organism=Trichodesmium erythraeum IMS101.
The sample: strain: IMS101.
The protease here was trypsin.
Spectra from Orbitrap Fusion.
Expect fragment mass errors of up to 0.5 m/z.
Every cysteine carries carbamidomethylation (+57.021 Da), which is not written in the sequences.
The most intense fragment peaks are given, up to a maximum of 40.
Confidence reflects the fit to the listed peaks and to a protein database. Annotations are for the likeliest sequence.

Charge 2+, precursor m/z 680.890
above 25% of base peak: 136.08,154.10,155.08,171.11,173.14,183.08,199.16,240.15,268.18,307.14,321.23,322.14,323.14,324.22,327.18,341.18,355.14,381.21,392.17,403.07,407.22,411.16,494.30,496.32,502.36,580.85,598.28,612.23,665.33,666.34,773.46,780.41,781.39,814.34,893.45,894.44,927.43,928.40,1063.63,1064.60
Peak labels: {"502.36": "y4", "665.33": "y5", "780.41": "y6", "893.45": "y7", "1063.63": "y9", "580.85": "y10++", "355.14": "b4", "183.08": "b2-H2O", "173.14": "a2", "327.18": "a4", "136.08": "imm(Y)", "781.39": "y6 13C"}
Ranked matches:
1) SLPGIIDYLLEK: 99%
Molecular formula: C64H105N13O19 | Monoisotopic mass: 1359.7650 Da | Taxon: Trichodesmium erythraeum | Neutral mass: 1359.765 Da